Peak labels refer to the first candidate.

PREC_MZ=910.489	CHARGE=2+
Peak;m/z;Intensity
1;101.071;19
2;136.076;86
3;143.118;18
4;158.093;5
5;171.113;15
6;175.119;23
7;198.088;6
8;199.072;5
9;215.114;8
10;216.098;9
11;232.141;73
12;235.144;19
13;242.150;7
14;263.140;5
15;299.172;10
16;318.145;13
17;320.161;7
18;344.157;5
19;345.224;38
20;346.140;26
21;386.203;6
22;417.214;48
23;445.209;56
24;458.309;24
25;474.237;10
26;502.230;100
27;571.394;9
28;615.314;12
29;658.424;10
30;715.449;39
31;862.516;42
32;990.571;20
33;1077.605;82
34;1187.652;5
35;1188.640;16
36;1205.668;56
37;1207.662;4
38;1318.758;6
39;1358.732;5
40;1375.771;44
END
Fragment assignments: 502.23 is b_5 | 136.08 is immonium Y | 1077.61 is y_10 | 232.14 is y_2 | 445.21 is b_4 | 1205.67 is y_11 | 417.21 is a_4 | 1375.77 is y_13 | 862.52 is y_8 | 715.45 is y_7 | 345.22 is y_3 | 346.14 is b_3 | 458.31 is y_4 | 175.12 is y_1 | 990.57 is y_9 | 101.07 is immonium Q | 235.14 is int YV-CO | 143.12 is int GL-CO | 1188.64 is y_11-NH3 | 171.11 is int GL | 318.15 is a_3 | 615.31 is b_6 | 299.17 is int GLQ | 474.24 is a_5 | 658.42 is y_6 | 216.10 is int QS | 571.39 is y_5 | 215.11 is y_2-NH3 | 320.16 is int YVG | 242.15 is int LQ | 386.20 is int GLQS | 1318.76 is y_12 | 198.09 is int QS-H2O | 1187.65 is y_11-H2O | 158.09 is y_1-NH3 | 344.16 is int QSQ | 263.14 is int YV | 1358.73 is y_13-NH3
First choice: (pyro)-QAYVGLQSQFGSLLLGR (confident)
PTMs: cyclisation to pyroglutamate on the N-terminus | Intensity explained: 99%

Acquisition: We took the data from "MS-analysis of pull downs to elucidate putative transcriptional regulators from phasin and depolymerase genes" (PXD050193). Sample species: Cupriavidus necator H16. Biotinylated promoter DNA on streptavidin magnetic beads pulled down proteins from French-press lysates. Eluates were separated by SDS-PAGE, then in-gel reduced, alkylated and trypsin-digested, and desalted on C18 StageTips. Analysis used a 50 cm C18 nanoLC column on a Q Exactive HF, DDA top10 HCD. The sample: strain: Re2058/pCB113 (derived from H16); material: promoter pull-down eluate from crude protein extract; medium: mineral salts medium with canola oil and urea; treatment: promoter DNA pull-down. The proteins underwent trypsin digestion. Instrument of acquisition: Q Exactive HF. Fragment m/z values are singly charged equivalents where a charge could be assigned, and as recorded otherwise.